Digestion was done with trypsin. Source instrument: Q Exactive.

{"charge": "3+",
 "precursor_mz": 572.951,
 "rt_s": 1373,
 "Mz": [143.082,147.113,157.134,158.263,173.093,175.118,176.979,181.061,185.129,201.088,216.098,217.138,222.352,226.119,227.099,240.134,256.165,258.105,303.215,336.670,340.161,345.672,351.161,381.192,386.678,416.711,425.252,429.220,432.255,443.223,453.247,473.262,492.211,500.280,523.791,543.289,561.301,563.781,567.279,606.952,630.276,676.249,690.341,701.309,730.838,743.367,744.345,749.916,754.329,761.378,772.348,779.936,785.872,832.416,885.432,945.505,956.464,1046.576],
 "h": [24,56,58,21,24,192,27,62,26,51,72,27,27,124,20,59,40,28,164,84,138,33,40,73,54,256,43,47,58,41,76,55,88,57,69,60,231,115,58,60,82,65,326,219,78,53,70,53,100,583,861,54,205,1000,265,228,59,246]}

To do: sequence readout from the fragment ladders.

The precursor, m/z 572.951 with charge state 3+, has neutral mass 1715.831 Da.

The y ions, taken from the C-terminus, build up from water plus a proton (19.018):
y1 175.118: +156.100 = R
y2 303.215: +128.097 = K
y3 432.255: +129.040 = E
y4 561.301: +129.046 = E
y5 690.341: +129.040 = E
y6 761.378: +71.037 = A
y7 832.416: +71.038 = A
y8 945.505: +113.089 = L/I
Final y -> MH+: 771.33 = a stretch that the mass alone does not identify

b series (read from the N-terminus; start 1.007, a proton):
b(n) 630.276: +629.269 = a stretch that the mass alone does not identify
b(n) 701.309: +71.033 = A
b(n) 772.348: +71.039 = A
b(n) 885.432: +113.084 = L/I
b(n) 956.464: +71.032 = A

Partial sequence: [gap 629.269]AALAAEEEKR. L stands for leucine or isoleucine, which have the same mass.

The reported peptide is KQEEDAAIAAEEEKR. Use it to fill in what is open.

629.269: KQEED, 629.266 by calculation
Calculated mass 1715.833 Da; observed 1715.831 Da.

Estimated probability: 99%
What each peak is: 175.118 = y1, 303.215 = y2, 432.255 = y3, 561.301 = y4, 690.341 = y5, 345.672 = y5^2+, 761.378 = y6, 381.192 = y6^2+, 832.416 = y7, 416.711 = y7^2+, 945.505 = y8, 473.262 = y8^2+, 730.838 = y13^2+, 630.276 = b5, 701.309 = b6, 351.161 = b6^2+, 772.348 = b7, 386.678 = b7^2+, 885.432 = b8, 443.223 = b8^2+, 956.464 = b9, 543.289 = y4-H2O, 336.670 = y5-H2O^2+, 743.367 = y6-H2O, 744.345 = y6-NH3, 785.872 = y14-H2O^2+, 240.134 = b2-NH3, 754.329 = b7-H2O, 567.279 = p-NH3^3+, 143.082 = internal AA, 157.134 = internal AI-CO, 173.093 = internal AE-CO, 185.129 = internal AI, 201.088 = internal AE, 256.165 = internal AAI